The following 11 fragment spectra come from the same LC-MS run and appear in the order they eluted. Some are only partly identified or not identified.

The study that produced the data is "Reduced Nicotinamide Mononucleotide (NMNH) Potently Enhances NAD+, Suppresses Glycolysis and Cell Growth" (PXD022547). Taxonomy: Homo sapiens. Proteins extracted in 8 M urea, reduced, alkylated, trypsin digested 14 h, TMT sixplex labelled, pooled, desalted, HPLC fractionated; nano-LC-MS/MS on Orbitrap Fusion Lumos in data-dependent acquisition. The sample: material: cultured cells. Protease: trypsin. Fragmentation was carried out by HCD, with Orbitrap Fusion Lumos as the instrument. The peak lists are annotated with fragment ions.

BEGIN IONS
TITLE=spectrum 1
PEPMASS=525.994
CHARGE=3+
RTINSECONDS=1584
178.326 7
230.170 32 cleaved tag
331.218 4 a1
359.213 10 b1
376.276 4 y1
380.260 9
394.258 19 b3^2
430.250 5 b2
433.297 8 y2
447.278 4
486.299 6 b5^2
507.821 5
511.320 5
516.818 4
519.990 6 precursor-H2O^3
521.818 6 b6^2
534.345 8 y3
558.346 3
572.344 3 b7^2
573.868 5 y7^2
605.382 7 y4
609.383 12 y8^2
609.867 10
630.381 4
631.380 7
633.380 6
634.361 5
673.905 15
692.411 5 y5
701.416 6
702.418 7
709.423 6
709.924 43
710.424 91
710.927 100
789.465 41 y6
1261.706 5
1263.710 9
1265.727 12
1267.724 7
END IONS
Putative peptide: (+229.16)-EAK(+229.16)PSATGK(+229.16)
Confidence in the match: high, 99%
Modified residues: a TMT 6/10/11-plex tag on the N-terminus, a TMT 6/10/11-plex tag on K3 and a TMT 6/10/11-plex tag on K9; Molecular formula: C61[13C]12H125N14[15N]3O20; Monoisotopic mass: 1574.9600 Da; Bond coverage: 8 of 8; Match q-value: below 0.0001; Observed mass: 1574.960 Da; Order not shown by the fragments: none

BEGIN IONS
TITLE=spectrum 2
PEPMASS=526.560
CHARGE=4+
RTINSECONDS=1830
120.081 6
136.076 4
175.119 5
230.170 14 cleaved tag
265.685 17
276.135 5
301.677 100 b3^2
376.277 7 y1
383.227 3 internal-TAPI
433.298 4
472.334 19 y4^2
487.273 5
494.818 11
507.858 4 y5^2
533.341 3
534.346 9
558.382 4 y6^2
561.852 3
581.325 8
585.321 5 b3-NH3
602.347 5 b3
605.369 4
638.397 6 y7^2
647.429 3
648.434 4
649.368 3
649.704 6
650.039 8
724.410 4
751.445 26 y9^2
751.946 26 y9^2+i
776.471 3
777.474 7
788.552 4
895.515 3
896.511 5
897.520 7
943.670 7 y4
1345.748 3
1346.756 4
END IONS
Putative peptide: (+229.16)-RTDPEC(+57.02)TAPIK(+229.16)K(+229.16)
Confidence in the match: high, 99%
Modified residues: a TMT 6/10/11-plex tag on the N-terminus, carbamidomethylation on C6, a TMT 6/10/11-plex tag on K11 and a TMT 6/10/11-plex tag on K12; Molecular formula: C83[13C]12H162N21[15N]3O26S; Monoisotopic mass: 2102.2126 Da; Bond coverage: 6 of 11; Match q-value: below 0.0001; Observed mass: 2102.211 Da; Order not shown by the fragments: R1-D3, P4-E5, P9-K11

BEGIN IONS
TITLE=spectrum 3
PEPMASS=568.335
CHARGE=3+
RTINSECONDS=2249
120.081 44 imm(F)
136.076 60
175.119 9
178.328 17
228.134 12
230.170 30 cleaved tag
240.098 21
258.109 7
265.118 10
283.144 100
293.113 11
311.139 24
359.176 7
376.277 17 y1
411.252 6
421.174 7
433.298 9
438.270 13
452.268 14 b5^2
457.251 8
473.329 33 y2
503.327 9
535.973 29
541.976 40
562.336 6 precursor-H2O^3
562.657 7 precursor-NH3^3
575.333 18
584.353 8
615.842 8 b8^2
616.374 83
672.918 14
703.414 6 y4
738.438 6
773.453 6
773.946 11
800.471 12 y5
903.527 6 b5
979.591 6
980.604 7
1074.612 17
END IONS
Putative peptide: (+229.16)-RIFQEPTEPK(+229.16)
Confidence in the match: fairly high, 90%
Modified residues: a TMT 6/10/11-plex tag on the N-terminus and a TMT 6/10/11-plex tag on K10; Molecular formula: C72[13C]8H129N17[15N]2O21; Monoisotopic mass: 1701.9820 Da; Bond coverage: 4 of 9; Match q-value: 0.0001; Observed mass: 1701.983 Da; Order not shown by the fragments: R1-E5, T7-E8

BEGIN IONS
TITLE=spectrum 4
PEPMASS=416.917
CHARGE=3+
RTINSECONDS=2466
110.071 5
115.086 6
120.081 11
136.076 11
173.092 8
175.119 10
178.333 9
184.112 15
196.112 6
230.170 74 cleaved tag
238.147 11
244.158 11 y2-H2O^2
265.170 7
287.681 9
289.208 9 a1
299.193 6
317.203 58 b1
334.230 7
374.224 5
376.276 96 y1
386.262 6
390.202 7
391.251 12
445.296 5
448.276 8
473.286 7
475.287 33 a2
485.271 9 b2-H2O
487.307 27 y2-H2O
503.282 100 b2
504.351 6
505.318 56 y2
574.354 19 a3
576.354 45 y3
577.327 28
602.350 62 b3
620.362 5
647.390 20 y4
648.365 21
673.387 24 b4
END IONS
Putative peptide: (+229.16)-SWVAAEK(+229.16)
Confidence in the match: high, 99%
Modified residues: a TMT 6/10/11-plex tag on the N-terminus and a TMT 6/10/11-plex tag on K7; Molecular formula: C52[13C]8H95N11[15N]2O15; Monoisotopic mass: 1247.7280 Da; Bond coverage: 6 of 6; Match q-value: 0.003; Observed mass: 1247.729 Da; Order not shown by the fragments: none

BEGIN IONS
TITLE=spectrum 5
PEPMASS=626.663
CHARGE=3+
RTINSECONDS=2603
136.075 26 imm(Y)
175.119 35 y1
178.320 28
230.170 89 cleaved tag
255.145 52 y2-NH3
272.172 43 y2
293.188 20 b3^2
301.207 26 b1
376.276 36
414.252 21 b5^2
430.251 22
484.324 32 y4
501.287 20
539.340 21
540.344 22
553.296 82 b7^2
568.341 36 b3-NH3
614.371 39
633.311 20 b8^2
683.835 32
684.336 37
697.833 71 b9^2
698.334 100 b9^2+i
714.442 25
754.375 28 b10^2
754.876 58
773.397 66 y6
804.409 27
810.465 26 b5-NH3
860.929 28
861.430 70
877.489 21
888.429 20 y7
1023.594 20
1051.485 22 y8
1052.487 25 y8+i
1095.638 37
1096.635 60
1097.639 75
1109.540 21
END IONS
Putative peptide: (+229.16)-AQRIEYDC(+57.02)ELVPR
Confidence in the match: high, 99%
Modified residues: a TMT 6/10/11-plex tag on the N-terminus and carbamidomethylation on C8; Molecular formula: C78[13C]4H133N22[15N]O25S; Monoisotopic mass: 1876.9668 Da; Bond coverage: 10 of 12; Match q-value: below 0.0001; Observed mass: 1876.967 Da; Order not shown by the fragments: Q2-R3, I4-E5

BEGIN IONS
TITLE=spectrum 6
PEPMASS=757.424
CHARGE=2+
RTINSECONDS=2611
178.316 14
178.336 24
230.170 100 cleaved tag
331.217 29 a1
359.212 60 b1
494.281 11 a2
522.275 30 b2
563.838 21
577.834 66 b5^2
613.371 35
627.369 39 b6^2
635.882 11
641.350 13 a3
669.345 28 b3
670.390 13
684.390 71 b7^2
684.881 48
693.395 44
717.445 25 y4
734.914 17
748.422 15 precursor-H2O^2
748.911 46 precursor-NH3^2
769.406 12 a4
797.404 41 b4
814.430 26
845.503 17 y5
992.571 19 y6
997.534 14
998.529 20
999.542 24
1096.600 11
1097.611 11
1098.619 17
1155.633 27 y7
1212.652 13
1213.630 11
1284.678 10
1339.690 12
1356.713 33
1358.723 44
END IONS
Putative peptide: (+229.16)-EYFQK(+229.16)VNQ
Confidence in the match: high, 99%
Modified residues: a TMT 6/10/11-plex tag on the N-terminus and a TMT 6/10/11-plex tag on K5; Molecular formula: C64[13C]8H110N14[15N]2O19; Monoisotopic mass: 1512.8342 Da; Bond coverage: 7 of 7; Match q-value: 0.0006; Observed mass: 1512.833 Da; Order not shown by the fragments: none

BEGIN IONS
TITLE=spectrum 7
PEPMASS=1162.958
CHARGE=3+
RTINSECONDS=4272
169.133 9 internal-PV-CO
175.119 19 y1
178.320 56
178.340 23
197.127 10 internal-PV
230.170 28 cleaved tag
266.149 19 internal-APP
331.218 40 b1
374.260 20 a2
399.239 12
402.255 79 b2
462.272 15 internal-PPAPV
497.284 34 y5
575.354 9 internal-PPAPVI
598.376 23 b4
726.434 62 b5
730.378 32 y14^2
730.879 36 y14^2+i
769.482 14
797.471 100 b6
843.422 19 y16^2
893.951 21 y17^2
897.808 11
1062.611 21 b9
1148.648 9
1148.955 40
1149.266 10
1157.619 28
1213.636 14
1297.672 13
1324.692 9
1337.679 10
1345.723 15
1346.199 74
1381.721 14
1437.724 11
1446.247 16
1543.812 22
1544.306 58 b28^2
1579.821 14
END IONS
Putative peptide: (+229.16)-TAPVQAPPAPVIVTETPEPAMTSGVYRPPGAR
Confidence in the match: fairly high, 90%
Modified residues: a TMT 6/10/11-plex tag on the N-terminus; Molecular formula: C153[13C]4H253N40[15N]O46S; Monoisotopic mass: 3485.8544 Da; Bond coverage: 12 of 31; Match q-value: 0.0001; Observed mass: 3485.852 Da; Order not shown by the fragments: P3-V4, P7-A9, P10-E15, P17-E18, P19-R27, P29-A31

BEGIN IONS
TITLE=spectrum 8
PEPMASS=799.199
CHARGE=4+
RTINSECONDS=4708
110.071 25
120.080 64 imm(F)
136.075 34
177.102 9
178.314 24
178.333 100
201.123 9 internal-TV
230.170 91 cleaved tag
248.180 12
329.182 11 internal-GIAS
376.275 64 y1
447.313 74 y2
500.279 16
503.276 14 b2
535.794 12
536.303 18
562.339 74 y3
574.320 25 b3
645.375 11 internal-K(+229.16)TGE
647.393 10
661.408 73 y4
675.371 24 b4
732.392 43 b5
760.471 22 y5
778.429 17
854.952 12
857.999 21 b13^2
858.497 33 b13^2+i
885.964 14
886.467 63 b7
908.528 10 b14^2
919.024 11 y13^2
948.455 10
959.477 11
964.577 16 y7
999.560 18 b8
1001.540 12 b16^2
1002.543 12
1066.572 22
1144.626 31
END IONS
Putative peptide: (+229.16)-C(+57.02)LATGPGIASTVK(+229.16)TGEEVGFVVDAK(+229.16)
Confidence in the match: high, 99%
Modified residues: a TMT 6/10/11-plex tag on the N-terminus, carbamidomethylation on C1, a TMT 6/10/11-plex tag on K13 and a TMT 6/10/11-plex tag on K25; Molecular formula: C133[13C]12H240N31[15N]3O43S; Monoisotopic mass: 3192.7673 Da; Bond coverage: 16 of 24; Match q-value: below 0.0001; Observed mass: 3192.767 Da; Order not shown by the fragments: C1-L2, P6-G7, A9-V12, G15-E16, E17-V18, G19-F20

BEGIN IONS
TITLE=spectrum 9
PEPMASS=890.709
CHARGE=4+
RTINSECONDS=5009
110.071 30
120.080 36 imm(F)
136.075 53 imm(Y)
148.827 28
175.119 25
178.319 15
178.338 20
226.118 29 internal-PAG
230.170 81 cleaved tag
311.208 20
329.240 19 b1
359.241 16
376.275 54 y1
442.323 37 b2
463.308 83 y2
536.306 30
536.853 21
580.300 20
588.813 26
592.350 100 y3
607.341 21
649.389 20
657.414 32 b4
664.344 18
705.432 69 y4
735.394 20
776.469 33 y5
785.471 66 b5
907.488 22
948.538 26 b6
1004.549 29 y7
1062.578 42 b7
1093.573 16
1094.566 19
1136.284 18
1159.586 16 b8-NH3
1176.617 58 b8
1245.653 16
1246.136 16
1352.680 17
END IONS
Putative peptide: (+229.16)-VITNQYNNPAGLYSSENISNFNNALESK(+229.16)
Confidence in the match: high, 99%
Modified residues: a TMT 6/10/11-plex tag on the N-terminus and a TMT 6/10/11-plex tag on K28; Molecular formula: C150[13C]8H245N39[15N]2O52; Monoisotopic mass: 3558.7996 Da; Bond coverage: 13 of 27; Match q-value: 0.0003; Observed mass: 3558.807 Da; Order not shown by the fragments: T3-N4, P9-F21

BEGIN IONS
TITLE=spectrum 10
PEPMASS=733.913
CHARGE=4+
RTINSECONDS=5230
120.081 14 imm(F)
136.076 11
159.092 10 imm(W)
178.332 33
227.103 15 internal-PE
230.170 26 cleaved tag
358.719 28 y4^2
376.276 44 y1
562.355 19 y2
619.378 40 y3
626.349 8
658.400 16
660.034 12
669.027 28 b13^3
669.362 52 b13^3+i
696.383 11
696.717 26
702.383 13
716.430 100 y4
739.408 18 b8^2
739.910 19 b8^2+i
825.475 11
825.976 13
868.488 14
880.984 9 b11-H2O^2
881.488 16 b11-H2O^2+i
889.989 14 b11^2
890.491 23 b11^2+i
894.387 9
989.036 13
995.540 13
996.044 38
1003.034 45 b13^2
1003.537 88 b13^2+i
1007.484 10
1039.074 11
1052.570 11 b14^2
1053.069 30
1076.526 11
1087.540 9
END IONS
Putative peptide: (+229.16)-DDFK(+229.16)RELDSITPEVLPGWK(+229.16)
Confidence in the match: fairly high, 90%
Modified residues: a TMT 6/10/11-plex tag on the N-terminus, a TMT 6/10/11-plex tag on K4 and a TMT 6/10/11-plex tag on K19; Molecular formula: C126[13C]12H217N28[15N]3O38; Monoisotopic mass: 2931.6314 Da; Bond coverage: 8 of 18; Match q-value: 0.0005; Observed mass: 2931.623 Da; Order not shown by the fragments: D1-D8, S9-T11, P12-E13

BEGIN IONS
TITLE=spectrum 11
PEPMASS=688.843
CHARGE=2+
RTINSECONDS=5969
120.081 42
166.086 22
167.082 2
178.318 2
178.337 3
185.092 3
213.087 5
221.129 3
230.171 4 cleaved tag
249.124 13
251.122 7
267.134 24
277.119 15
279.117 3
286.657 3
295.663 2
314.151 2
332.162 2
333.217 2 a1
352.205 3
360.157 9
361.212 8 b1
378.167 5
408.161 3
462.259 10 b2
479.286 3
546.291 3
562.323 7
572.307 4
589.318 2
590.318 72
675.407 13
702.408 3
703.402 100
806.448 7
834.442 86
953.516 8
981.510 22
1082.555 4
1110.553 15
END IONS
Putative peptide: (+229.16)-MTEPQNSQGR
Confidence in the match: low, 60%
Observed mass: 1375.671 Da